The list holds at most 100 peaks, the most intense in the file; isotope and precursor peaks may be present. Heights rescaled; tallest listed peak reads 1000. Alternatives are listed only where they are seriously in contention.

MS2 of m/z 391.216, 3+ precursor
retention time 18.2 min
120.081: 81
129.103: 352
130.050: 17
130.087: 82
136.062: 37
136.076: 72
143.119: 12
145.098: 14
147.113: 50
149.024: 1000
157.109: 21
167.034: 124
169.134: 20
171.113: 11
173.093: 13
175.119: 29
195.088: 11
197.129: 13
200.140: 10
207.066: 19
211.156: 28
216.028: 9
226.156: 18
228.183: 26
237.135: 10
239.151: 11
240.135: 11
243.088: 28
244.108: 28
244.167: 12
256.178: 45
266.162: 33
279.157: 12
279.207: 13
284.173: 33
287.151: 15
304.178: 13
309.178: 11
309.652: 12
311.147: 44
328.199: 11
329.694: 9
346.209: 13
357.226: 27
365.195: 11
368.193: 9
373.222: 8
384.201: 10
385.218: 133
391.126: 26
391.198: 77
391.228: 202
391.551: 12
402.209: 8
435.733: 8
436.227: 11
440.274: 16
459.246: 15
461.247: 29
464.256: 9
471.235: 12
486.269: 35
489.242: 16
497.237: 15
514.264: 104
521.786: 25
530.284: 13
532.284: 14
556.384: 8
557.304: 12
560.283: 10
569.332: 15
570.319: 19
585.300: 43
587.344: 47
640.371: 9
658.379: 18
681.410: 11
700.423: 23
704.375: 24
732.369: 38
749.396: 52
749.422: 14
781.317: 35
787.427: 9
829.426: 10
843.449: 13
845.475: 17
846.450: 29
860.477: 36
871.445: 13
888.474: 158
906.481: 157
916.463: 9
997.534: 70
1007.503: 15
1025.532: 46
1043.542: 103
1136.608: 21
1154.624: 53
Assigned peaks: 120.081 [b2-NH3^2] | 129.103 [y1-H2O] | 130.087 [y1-NH3] | 147.113 [y1] | 228.183 [a2] | 239.151 [b2-NH3] | 256.178 [b2] | 266.162 [y2-H2O] | 284.173 [y2] | 329.694 [y5^2] | 357.226 [a3] | 368.193 [b3-NH3] | 385.218 [b3] | 435.733 [b7-H2O^2] | 436.227 [b7-NH3^2] | 440.274 [y3] | 486.269 [a4] | 497.237 [b4-NH3] | 514.264 [b4] | 557.304 [a5] | 569.332 [y4-H2O] | 570.319 [y4-NH3] | 585.300 [b5] | 587.344 [y4] | 658.379 [y5] | 704.375 [a6] | 732.369 [b6] | 787.427 [y6] | 860.477 [a7] | 871.445 [b7-NH3] | 888.474 [b7] | 916.463 [y7] | 997.534 [a8] | 1025.532 [b8]
Interpretation: RVEEAFRHK
Match probability: 0.99
Also possible: none in contention
Intensity explained: 37% | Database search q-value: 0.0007 | Taxon: Homo sapiens

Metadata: Organism of origin: Homo sapiens. Experimental condition: material: lung tumor tissue; clinical group: non-small cell lung carcinoma; extract: MHC class I immunoprecipitation (W6/32), eluted peptides. Enzyme field: none; sample not digested. Spectra were acquired on orbitrap.